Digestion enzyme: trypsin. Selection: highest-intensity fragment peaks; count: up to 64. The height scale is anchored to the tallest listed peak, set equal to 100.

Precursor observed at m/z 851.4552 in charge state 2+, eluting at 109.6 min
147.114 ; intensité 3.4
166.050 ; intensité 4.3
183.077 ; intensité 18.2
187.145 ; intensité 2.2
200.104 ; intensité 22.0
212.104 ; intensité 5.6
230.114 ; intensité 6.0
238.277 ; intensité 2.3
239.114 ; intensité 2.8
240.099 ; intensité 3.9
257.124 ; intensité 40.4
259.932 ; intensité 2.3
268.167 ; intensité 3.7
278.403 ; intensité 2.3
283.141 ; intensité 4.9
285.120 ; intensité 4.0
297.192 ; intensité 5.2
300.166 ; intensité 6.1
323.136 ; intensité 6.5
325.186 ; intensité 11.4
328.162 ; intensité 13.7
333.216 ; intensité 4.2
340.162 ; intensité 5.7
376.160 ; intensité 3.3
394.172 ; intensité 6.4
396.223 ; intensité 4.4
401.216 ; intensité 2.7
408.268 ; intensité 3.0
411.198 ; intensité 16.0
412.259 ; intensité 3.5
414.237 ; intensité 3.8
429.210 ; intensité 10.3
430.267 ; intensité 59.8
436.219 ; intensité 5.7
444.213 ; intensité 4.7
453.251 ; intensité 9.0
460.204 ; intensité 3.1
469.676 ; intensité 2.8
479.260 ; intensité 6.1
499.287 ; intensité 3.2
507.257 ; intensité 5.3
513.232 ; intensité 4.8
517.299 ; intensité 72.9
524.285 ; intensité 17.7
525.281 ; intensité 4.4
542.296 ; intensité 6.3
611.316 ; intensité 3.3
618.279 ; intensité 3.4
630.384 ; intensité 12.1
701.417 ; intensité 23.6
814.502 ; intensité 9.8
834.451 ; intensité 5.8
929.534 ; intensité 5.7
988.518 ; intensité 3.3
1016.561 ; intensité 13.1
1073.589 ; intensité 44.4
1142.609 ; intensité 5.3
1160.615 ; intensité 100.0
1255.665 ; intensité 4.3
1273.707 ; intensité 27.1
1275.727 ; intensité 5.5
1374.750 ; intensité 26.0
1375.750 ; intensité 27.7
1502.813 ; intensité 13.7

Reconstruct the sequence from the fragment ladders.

For the precursor at m/z 851.4552 in charge state 2+, the neutral mass is 1700.896 Da.

We read the y series from the C-terminus, starting from water plus a proton (19.018):
y1 147.114: +128.096 = K
y3 333.216: +186.102 = a gap that could be S + V
y4 430.267: +97.051 = P
y5 517.299: +87.032 = S
y6 630.384: +113.085 = L/I
y7 701.417: +71.033 = A
y8 814.502: +113.085 = L/I
y9 929.534: +115.032 = D
y10 1016.561: +87.027 = S
y11 1073.589: +57.028 = G
y12 1160.615: +87.026 = S
y13 1273.707: +113.092 = L/I
y14 1374.750: +101.043 = T
y ion 1502.813: +128.063 = a gap that could be Q, or A + G
From: last y ion; to: whole peptide (MH+); difference: 199.09 = a gap that could be A + Q

b ions read from the N-terminal end; the starting point is a proton (1.007):
b2 200.104: +199.097 = a gap that could be A + Q
b3 257.124: +57.020 = G
b4 328.162: +71.038 = A
b5 429.210: +101.048 = T
b6 542.296: +113.086 = L/I

That gives [199.097 Da]GATLSGSDLALSP[186.102 Da]K; these steps do not settle the rest. Each L may be isoleucine.

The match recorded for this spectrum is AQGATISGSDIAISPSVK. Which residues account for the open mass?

199.097 Da is AQ, whose residues add up to 199.096.
186.102 Da is SV, whose residues add up to 186.100.
The peptide's calculated mass is 1700.894 Da.

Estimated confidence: 99%
Marked peaks: 1160.615 (y12+); 517.299 (y5+); 430.267 (y4+); 1073.589 (y11+); 257.124 (b3+); 1375.750 (y14+ 13C); 1273.707 (y13+); 1374.750 (y14+); 701.417 (y7+); 200.104 (b2+); 183.077 (b2-NH3+); 524.285 (b6-H2O+); 411.198 (b5-H2O+); 1502.813 (y16+); 328.162 (b4+); 1016.561 (y10+); 630.384 (y6+); 429.210 (b5+); 814.502 (y8+); 542.296 (b6+); 300.166 (a4+); 230.114 (int(GAT)); 929.534 (y9+); 212.104 (int(GAT-H2O)); 1142.609 (y12-H2O+); 333.216 (y3+); 240.099 (b3-NH3+); 412.259 (y4-H2O+); 147.114 (y1+); 611.316 (b7-H2O+); 499.287 (y5-H2O+); 239.114 (b3-H2O+); 401.216 (a5+)